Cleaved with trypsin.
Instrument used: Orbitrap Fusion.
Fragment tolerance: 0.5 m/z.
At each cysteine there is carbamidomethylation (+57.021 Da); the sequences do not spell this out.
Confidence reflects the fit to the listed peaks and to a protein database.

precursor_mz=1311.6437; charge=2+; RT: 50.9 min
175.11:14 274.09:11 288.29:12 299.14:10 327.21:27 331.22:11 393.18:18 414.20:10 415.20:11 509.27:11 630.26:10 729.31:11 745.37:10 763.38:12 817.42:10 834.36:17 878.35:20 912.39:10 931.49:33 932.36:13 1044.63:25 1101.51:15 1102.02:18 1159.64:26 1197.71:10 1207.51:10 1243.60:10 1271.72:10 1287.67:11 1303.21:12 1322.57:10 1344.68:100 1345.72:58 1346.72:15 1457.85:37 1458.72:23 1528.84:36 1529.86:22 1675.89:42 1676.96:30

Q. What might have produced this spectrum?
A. ESGFPDNSIFAIGQDLGTENEIIR (0.99)

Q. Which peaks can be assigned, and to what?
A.
| m/z | ion |
|---|---|
| 175.11 | y1 |
| 288.29 | y2 |
| 931.49 | y8 |
| 1044.63 | y9 |
| 1159.64 | y10 |
| 1287.67 | y11 |
| 1344.68 | y12 |
| 1457.85 | y13 |
| 1528.84 | y14 |
| 1675.89 | y15 |
| 1101.51 | y20++ |
| 274.09 | b3 |
| 834.36 | b8 |
| 729.31 | b7-H2O |
| 817.42 | b8-NH3 |
| 393.18 | a4 |
| 932.36 | y8 isotope |
| 1345.72 | y12 isotope |
| 1458.72 | y13 isotope |
| 1529.86 | y14 isotope |
| 1676.96 | y15 isotope |

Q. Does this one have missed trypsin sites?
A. The peptide contains none.